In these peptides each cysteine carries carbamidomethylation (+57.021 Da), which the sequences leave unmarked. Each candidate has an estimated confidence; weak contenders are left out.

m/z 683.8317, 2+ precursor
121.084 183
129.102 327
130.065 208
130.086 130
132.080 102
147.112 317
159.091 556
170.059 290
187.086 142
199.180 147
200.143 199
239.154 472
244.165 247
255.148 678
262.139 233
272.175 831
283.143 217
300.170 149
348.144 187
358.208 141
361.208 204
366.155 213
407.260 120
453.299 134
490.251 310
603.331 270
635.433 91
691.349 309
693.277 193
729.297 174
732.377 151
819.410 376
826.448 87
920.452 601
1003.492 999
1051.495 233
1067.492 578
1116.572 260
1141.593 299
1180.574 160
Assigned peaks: y1 (147.112), y2 (262.139), y3 (361.208), y4 (490.251), y5 (603.331), y6 (732.377), y7 (819.410), y8 (920.452), y9 (1067.492), y10 (1180.574), b2 (300.170), y1-H2O (129.102), y1-NH3 (130.086), y9-CH4SO (1003.492), y10-CH4SO (1116.572), a2 (272.175), imm W (159.091)
Best match: WLM[+15.9949]TSEIEVDK [very high]
Backbone bonds with an ion: 10 of 10 | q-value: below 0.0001 | Measured neutral mass: 1365.649 Da

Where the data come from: Species sampled: Schistosoma mansoni. Dissected worm fragments were sonicated, denatured with RapiGest, reduced, alkylated and trypsin-digested; 700 ng of peptides per run were separated over a 90 min gradient on a Q Exactive HF in positive mode with Top16 DDA. Experimental condition: material: esophageal fragment of adult worm; time: adult, 45 days after mouse infection. The enzyme used for digestion was trypsin. Mass spectrometer used: Q Exactive HF.